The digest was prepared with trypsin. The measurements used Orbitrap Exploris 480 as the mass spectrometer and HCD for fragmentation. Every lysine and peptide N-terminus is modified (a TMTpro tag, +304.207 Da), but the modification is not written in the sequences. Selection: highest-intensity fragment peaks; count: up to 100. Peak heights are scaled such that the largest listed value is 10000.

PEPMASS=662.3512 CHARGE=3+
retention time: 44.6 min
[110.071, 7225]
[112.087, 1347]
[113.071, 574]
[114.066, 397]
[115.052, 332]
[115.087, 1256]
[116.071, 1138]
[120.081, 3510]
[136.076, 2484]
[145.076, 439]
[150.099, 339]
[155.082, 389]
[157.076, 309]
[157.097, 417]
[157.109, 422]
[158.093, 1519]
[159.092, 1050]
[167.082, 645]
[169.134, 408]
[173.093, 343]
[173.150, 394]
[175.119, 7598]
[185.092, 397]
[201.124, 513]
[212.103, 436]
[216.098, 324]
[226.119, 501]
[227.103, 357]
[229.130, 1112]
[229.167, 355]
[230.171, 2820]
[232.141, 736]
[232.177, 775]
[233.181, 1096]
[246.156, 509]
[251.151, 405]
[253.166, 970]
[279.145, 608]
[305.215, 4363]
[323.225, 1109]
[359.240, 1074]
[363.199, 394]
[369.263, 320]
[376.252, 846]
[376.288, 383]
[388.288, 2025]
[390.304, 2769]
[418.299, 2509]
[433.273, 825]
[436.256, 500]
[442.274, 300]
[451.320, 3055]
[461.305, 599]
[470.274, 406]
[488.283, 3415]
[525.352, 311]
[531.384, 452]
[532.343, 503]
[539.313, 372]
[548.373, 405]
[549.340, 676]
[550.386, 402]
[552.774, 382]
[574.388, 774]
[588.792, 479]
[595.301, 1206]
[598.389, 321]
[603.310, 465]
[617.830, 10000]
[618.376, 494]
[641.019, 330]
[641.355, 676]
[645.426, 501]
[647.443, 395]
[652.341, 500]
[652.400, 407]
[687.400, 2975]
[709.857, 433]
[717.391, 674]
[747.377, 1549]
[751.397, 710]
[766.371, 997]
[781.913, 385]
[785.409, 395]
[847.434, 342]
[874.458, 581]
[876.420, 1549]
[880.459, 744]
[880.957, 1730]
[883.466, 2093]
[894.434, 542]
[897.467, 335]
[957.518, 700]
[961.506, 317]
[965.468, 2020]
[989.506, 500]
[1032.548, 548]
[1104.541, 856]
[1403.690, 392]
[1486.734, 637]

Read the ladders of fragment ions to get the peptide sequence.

The precursor, m/z 662.3512 with charge state 3+, has neutral mass 1984.032 Da.

y ions in order from the C-terminus, measured from water plus a proton (19.018):
y1 175.119: +156.101 = R
y2 246.156: +71.037 = A
y3 359.240: +113.084 = L/I
y4 488.283: +129.043 = E
y5 603.310: +115.027 = D
y6 766.371: +163.061 = Y
y7 894.434: +128.063 = Q
y8 965.468: +71.034 = A
Whole peptide (MH+) minus the last y ion: 1019.57 = an unread stretch

b series from the N-terminal end, starting value H+ (1.007):
b1 418.299: +417.292 = L/I with the terminal +304.21
b(n) 751.397: +333.098 = a gap that fits M(+15.99) + W (order open)

Given the precursor mass, the b ion at 751.397 and the y ion at 965.468 break bonds that are 269.18 apart: a gap that fits L/I + R (order open)

So far the sequence reads L[gap 333.098][gap 269.18]AQYDELAR, with masses in place of the unread parts. Read L as L or I.

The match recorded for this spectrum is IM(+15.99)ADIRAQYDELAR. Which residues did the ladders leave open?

M(+15.99)AD weighs 333.099, for the gap of 333.098.
IR weighs 269.185, for the gap of 269.18.
Peptide mass: 1984.037 Da (calculated).

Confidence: very strong, 99%
Assigned peaks: 617.830 is y10++, 175.119 is y1, 305.215 is intact tag, 488.283 is y4, 687.400 is b4-CH4SO, 390.304 is a1, 418.299 is b1, 136.076 is Imm-Y, 965.468 is y8, 876.420 is y7-H2O, 158.093 is y1-NH3, 112.087 is Imm-R-NH3, 229.130 is y2-NH3, 359.240 is y3, 766.371 is y6, 1104.541 is y9-NH3, 751.397 is b4, 641.355 is prec-CH4SO+++ 13C, 894.434 is y7, 246.156 is y2, 603.310 is y5, 157.109 is y1-H2O, 470.274 is y4-H2O, 1403.690 is y12-NH3, 552.774 is y9-NH3++, 641.019 is prec-CH4SO+++